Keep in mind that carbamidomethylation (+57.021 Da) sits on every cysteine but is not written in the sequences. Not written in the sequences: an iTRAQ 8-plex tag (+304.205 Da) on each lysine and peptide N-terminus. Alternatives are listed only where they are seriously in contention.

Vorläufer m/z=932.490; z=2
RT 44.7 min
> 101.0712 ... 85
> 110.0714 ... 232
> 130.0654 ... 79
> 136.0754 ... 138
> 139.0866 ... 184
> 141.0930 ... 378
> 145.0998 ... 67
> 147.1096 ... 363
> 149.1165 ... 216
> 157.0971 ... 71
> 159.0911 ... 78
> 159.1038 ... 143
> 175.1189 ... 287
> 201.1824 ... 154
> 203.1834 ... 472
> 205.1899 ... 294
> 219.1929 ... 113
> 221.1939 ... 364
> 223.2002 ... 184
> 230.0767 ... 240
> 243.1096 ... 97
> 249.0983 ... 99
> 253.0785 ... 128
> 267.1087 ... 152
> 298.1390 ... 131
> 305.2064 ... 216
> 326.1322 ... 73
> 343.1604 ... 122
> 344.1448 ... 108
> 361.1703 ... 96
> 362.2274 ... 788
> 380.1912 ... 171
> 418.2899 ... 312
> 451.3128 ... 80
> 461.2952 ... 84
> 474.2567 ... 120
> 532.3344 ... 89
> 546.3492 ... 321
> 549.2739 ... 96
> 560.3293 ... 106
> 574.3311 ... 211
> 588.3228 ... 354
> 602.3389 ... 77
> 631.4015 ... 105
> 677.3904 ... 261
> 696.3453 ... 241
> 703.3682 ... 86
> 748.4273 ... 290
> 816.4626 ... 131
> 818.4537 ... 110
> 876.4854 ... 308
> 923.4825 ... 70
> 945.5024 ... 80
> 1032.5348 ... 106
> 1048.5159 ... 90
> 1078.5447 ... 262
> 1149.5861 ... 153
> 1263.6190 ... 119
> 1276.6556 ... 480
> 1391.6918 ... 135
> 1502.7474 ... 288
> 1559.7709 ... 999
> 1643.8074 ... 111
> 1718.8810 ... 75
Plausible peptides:
1) LQMAQSDANQINNL (good, 90%)
Mods: only the fixed ones
Molecular formula: C70[13C]7H130N23[15N]O27S
Calculated mass: 1862.9463 Da
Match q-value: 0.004
Cleavage: one end was not made by the enzyme
Residues whose order the peaks leave open: S6-D7, I11-L14
Peaks accounted for: 418.2899 (b1); 546.3492 (b2); 677.3904 (b3); 748.4273 (b4); 876.4854 (b5); 1078.5447 (b7); 1149.5861 (b8); 1263.6190 (b9); 1391.6918 (b10); 343.1604 (y3-NH3); 945.5024 (b6-H2O); 101.0712 (imm Q)

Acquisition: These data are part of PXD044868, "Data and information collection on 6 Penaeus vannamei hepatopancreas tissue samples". The biological material was derived from Penaeus vannamei. The digestion used trypsin. For these measurements the instrument was Q Exactive HF.